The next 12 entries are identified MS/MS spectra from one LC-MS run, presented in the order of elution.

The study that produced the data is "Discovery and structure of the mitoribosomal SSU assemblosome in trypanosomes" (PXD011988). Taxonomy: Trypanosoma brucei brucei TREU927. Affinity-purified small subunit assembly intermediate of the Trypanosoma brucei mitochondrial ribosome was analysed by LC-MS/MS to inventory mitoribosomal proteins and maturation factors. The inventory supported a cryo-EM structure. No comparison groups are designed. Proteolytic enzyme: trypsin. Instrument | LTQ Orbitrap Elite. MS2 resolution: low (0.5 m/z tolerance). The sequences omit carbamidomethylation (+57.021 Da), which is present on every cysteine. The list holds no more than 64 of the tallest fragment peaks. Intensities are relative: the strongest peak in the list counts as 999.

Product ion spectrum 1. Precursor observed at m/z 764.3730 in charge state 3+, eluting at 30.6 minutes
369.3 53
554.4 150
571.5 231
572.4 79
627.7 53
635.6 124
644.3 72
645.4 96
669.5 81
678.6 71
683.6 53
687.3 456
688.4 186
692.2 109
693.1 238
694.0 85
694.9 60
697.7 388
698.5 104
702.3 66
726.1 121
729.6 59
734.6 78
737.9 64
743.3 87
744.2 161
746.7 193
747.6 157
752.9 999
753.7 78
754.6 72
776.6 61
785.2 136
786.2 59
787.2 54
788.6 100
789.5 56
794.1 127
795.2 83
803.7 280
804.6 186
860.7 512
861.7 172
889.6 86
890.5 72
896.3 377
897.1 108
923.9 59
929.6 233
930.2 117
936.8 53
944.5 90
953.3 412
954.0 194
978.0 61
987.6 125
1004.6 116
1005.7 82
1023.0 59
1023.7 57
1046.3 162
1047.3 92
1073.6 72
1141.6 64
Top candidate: EAWNAINHTLHDTTPGVDATK - 0.99
Chemical formula: C99H151N29O34
Calculated mass: 2290.0978 Da
Fragment annotation:
687.3	y7
788.6	y8
889.6	y9
1004.6	y10
1141.6	y11
571.5	y11^2
678.6	y13^2
860.7	y16^2
896.3	y17^2
953.3	y18^2
1046.3	y19^2
697.7	y19^3
644.3	b11^2
929.6	b17^2
737.9	y14-18^2
369.3	b3-18
693.1	b12-18^2
743.3	b13-18^2
794.1	b14-18^2
978.0	b18-18^2
669.5	y13-18^2 or y7-18
688.4	y7 13C
789.5	y8 13C
1005.7	y10 13C

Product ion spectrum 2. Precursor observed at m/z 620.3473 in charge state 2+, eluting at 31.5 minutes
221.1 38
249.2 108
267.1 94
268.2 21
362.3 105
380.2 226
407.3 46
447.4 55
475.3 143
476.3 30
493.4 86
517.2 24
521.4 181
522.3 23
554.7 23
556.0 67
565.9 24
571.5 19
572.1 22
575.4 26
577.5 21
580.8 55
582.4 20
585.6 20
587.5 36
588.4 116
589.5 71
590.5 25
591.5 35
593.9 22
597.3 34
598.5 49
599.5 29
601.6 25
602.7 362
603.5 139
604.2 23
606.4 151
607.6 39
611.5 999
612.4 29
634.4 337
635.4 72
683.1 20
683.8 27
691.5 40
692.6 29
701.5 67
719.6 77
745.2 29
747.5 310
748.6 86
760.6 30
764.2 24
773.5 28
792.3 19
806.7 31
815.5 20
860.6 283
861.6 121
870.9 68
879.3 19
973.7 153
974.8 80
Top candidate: EHLLLLNTMR - 0.99
Chemical formula: C54H94N16O15S
Calculated mass: 1238.6805 Da
Fragment annotation:
407.3	y3
521.4	y4
634.4	y5
747.5	y6
860.6	y7
973.7	y8
556.0	y9^2
267.1	b2
380.2	b3
493.4	b4
606.4	b5
719.6	b6
249.2	b2-18
362.3	b3-18
475.3	b4-18
588.4	b5-18
701.5	b6-18
815.5	b7-18
691.5	a6
611.5	precursor-18^2
476.3	b4-18 13C
522.3	y4 13C
635.4	y5 13C
748.6	y6 13C
861.6	y7 13C
974.8	y8 13C

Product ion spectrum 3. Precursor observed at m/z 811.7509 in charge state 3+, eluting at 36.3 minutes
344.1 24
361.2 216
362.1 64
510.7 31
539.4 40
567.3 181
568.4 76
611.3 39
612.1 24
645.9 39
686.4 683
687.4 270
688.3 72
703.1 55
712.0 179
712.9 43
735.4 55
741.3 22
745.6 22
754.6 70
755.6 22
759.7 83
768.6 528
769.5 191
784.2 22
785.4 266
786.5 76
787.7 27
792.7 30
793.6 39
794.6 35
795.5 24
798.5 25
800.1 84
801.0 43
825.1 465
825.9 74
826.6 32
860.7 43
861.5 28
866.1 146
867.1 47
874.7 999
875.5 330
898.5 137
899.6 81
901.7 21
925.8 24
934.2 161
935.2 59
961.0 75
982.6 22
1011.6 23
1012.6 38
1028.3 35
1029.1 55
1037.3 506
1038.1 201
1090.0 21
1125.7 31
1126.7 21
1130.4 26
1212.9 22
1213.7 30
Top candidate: RVSSHPAGGGNGGSSNLLVPLDWR - 0.99
Chemical formula: C104H165N35O33
Calculated mass: 2432.2309 Da
Fragment annotation:
361.2	y2
686.4	y5
785.4	y6
898.5	y7
1011.6	y8
1125.7	y9
934.2	y19^2
567.3	b5
735.4	b7
611.3	b14^2
712.0	b16^2
768.6	b17^2
825.1	b18^2
874.7	b19^2
1037.3	b22^2
362.1	y2 13C
568.4	b5 13C
687.4	y5 13C
786.5	y6 13C
899.6	y7 13C
1126.7	y9 13C

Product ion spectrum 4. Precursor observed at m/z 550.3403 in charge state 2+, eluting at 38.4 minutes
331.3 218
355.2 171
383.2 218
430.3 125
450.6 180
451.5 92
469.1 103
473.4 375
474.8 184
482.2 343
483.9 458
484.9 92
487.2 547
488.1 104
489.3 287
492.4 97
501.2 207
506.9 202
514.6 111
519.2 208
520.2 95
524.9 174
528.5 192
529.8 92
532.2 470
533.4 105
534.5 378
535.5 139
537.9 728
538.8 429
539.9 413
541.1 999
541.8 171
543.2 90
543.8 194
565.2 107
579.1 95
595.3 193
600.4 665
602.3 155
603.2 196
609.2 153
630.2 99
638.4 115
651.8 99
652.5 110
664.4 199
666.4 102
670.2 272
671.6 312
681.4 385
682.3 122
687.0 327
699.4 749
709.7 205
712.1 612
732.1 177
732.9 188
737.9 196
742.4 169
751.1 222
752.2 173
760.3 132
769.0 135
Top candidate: EATVVLGVLAK - 0.99
Chemical formula: C50H90N12O15
Calculated mass: 1098.6649 Da
Fragment annotation:
331.3	y3
430.3	y4
487.2	y5
600.4	y6
699.4	y7
383.2	b4-18
482.2	b5-18
595.3	b6-18
541.1	precursor-18^2
488.1	y5 13C

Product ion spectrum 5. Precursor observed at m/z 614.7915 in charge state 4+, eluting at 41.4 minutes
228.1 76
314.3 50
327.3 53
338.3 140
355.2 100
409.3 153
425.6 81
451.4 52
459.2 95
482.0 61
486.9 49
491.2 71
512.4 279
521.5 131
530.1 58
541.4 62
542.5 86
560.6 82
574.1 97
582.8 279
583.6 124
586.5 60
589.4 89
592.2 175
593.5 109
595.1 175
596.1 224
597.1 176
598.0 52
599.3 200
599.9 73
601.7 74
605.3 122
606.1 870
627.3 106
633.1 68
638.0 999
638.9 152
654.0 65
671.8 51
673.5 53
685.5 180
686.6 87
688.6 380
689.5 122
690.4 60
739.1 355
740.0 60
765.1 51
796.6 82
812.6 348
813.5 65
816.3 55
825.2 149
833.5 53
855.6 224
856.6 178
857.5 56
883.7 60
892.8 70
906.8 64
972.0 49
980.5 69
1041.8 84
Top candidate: KAAASMLCFTTPDSNAYFAPHR - 0.90
Chemical formula: C108H162N30O32S2
Calculated mass: 2455.1413 Da
Fragment annotation:
409.3	y3
627.3	y5
638.0	y11^2
425.6	y11^3
688.6	y12^2
739.1	y13^2
812.6	y14^2
673.5	b7
833.5	b8
980.5	b9
541.4	b10^2
592.2	b11^2
816.3	b8-17
582.8	b11-18^2
589.4	y10^2 or y15-18^3

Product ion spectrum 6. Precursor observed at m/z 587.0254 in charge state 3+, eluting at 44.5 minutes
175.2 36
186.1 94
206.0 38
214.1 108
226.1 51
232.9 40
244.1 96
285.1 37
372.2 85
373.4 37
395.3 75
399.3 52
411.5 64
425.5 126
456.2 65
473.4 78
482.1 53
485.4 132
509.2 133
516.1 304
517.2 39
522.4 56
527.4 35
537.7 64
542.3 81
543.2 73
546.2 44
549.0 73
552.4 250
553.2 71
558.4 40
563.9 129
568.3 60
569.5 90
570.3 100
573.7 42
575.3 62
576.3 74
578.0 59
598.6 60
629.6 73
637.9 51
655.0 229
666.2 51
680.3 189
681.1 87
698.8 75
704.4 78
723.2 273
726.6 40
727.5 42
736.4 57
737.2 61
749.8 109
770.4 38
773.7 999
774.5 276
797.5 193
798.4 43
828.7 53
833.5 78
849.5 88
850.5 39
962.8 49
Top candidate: NVTHGVQIIAQLLKPK - 0.99
Chemical formula: C80H139N23O21
Calculated mass: 1758.0516 Da
Fragment annotation:
244.1	y2
372.2	y3
485.4	y4
598.6	y5
726.6	y6
797.5	y7
723.2	y13^2
773.7	y14^2
516.1	y14^3
214.1	b2
509.2	b5
736.4	b7
849.5	b8
425.5	b8^2
637.9	b12^2
226.1	y2-18
186.1	a2
798.4	y7 13C
850.5	b8 13C

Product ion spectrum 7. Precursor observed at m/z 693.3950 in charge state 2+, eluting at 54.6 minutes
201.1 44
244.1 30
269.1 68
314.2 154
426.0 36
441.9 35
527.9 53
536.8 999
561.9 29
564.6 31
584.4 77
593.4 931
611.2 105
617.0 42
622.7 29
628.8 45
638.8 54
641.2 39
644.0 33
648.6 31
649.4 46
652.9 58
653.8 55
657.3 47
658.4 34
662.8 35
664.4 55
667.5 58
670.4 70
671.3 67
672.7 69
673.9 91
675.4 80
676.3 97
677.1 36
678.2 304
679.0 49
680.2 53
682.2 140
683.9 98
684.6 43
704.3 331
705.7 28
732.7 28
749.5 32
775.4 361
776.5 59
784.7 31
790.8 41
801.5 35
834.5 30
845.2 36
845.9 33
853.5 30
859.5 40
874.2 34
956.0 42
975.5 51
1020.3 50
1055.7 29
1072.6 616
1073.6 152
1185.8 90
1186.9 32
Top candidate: TVLPTVAGDMLLR - 0.99
Chemical formula: C61H108N16O18S
Calculated mass: 1384.7748 Da
Fragment annotation:
704.3	y6
775.4	y7
975.5	y9
1072.6	y10
536.8	y10^2
1185.8	y11
201.1	b2
314.2	b3
611.2	b6
682.2	b7
664.4	b7-18
593.4	y11^2 or b6-18
776.5	y7 13C
1073.6	y10 13C
1186.9	y11 13C

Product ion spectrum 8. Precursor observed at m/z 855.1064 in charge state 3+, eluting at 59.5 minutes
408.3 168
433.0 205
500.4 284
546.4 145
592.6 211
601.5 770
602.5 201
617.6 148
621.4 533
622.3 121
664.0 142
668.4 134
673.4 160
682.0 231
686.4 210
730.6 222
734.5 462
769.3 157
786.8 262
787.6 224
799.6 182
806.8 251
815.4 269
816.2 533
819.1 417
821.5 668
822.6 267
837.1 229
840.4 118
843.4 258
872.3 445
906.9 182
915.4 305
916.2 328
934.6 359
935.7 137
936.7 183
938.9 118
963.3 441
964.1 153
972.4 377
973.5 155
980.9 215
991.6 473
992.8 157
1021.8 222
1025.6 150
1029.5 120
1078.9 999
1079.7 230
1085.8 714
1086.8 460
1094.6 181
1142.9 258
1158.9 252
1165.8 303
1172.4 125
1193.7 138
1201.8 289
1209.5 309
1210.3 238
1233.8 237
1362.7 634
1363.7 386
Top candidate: GYTSLSSSSHLLEPLGLSLNVCTK - 0.99
Chemical formula: C111H183N29O38S
Calculated mass: 2562.3000 Da
Fragment annotation:
408.3	y3
621.4	y5
734.5	y6
821.5	y7
991.6	y9
1201.8	y11
601.5	y11^2
1021.8	y19^2
1172.4	y22^2
1233.8	b12
617.6	b12^2
1362.7	b13
682.0	b13^2
730.6	b14^2
786.8	b15^2
815.4	b16^2
872.3	b17^2
915.4	b18^2
972.4	b19^2
1078.9	b21^2
1158.9	b22^2
1209.5	b23^2
963.3	b19-18^2
668.4	a7
934.6	y8 or y17^2
622.3	y5 13C
822.6	y7 13C
992.8	y9 13C
1363.7	b13 13C

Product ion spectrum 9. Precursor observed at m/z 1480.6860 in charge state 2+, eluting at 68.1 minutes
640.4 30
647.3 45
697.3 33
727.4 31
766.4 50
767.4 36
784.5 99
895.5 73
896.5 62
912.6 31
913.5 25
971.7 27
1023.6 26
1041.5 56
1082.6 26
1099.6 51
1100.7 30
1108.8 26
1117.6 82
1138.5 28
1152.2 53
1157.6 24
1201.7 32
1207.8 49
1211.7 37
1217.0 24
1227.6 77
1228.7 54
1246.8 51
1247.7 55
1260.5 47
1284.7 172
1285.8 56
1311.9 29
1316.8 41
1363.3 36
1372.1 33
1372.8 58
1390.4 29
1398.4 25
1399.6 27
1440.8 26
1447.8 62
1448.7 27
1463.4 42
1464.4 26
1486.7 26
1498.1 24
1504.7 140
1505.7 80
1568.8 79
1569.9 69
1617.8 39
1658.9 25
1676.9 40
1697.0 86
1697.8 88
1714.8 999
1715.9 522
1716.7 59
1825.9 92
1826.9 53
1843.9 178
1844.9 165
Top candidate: SLQLSESWWEPLGYGWEQHNEEQK - 0.90
Chemical formula: C134H186N34O43
Calculated mass: 2959.3413 Da
Fragment annotation:
647.3	y5
784.5	y6
912.6	y7
1041.5	y8
1227.6	y9
1284.7	y10
1447.8	y11
1504.7	y12
1617.8	y13
1714.8	y14
1843.9	y15
1108.8	y17^2
1152.2	y18^2
1316.8	y21^2
1117.6	b9
1246.8	b10
1676.9	b14
766.4	y6-18
895.5	y7-17
1023.6	y8-18
1486.7	y12-18
1697.0	y14-18
1825.9	y15-18
640.4	b6-18
727.4	b7-18
1099.6	b9-18
1658.9	b14-18
1285.8	y10 13C
1448.7	y11 13C
1505.7	y12 13C
1715.9	y14 13C
1844.9	y15 13C

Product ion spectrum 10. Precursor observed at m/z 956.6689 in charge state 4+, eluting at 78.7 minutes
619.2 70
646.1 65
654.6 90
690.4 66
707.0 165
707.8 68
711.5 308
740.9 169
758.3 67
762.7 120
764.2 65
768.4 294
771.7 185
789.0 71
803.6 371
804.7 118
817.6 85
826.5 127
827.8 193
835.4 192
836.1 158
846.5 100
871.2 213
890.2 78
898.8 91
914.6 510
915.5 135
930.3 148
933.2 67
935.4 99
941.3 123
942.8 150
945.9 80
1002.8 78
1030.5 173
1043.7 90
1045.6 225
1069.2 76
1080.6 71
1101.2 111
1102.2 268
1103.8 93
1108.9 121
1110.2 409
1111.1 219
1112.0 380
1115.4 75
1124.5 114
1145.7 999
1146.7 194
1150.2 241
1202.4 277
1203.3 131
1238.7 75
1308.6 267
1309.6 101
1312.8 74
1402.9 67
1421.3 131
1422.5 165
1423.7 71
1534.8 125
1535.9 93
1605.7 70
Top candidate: DGGFDPTPDTYAALIACCASAQEPTMGFGFYHEAR - 0.90
Chemical formula: C167H239N43O55S3
Calculated mass: 3822.6389 Da
Fragment annotation:
707.0	y12^2
835.4	y14^2
871.2	y15^2
914.6	y16^2
1110.2	y19^2
1145.7	y20^2
764.2	y20^3
1202.4	y21^2
1045.6	y28^3
1112.0	y30^3
1150.2	y31^3
690.4	b7
1308.6	b13
711.5	b14^2
1534.8	b15
1605.7	b16
803.6	b16^2
1101.2	y19-18^2
1069.2	b21-18^2
1309.6	b13 13C
1535.9	b15 13C

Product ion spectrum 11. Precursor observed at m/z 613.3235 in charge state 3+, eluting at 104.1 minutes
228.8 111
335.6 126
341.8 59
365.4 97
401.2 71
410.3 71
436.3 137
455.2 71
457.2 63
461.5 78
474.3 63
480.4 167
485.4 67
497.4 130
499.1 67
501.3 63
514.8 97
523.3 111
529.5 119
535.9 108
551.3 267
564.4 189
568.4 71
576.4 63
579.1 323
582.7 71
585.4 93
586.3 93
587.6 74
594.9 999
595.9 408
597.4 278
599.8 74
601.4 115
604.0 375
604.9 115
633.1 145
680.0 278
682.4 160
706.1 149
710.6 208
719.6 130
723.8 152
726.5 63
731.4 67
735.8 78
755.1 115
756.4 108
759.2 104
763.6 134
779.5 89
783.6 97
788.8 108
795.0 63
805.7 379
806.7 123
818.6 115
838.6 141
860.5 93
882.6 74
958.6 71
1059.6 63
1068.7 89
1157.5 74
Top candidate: DLGDYPLLLGVMASFAR - 0.90
Chemical formula: C84H132N20O24S
Calculated mass: 1836.9444 Da
Fragment annotation:
480.4	y4
551.3	y5
682.4	y6
341.8	y6^2
838.6	y8
719.6	y13^2
805.7	y15^2
401.2	b4
564.4	b5
529.5	b10^2
579.1	b11^2
680.0	b13^2
723.8	b14^2
710.6	y13-18^2
756.4	b7-18

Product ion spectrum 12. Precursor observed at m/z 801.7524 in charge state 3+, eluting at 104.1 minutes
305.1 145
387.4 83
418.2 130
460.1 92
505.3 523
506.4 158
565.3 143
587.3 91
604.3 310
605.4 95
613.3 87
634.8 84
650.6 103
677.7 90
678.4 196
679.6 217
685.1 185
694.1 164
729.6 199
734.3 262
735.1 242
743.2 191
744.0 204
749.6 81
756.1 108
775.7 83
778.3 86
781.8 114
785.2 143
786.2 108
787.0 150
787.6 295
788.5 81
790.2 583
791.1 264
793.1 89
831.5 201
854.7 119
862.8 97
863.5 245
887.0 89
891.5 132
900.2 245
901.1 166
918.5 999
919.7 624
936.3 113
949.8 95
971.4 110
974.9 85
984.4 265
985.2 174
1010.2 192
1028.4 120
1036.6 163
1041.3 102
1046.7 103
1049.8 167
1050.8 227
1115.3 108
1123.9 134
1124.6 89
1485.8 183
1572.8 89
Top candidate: NAFEAFANALLHSVSPFMAPLR - 0.90
Chemical formula: C111H167N29O29S
Calculated mass: 2402.2205 Da
Fragment annotation:
587.3	y5
831.5	y7
918.5	y8
862.8	y16^2
936.3	y17^2
971.4	y18^2
650.6	b12^2
694.1	b13^2
1485.8	b14
1572.8	b15
787.0	b15^2
974.9	b18^2
1010.2	b19^2
1115.3	b21^2
900.2	b17-18^2
1049.8	b20-18^2
505.3	a5
919.7	y8 13C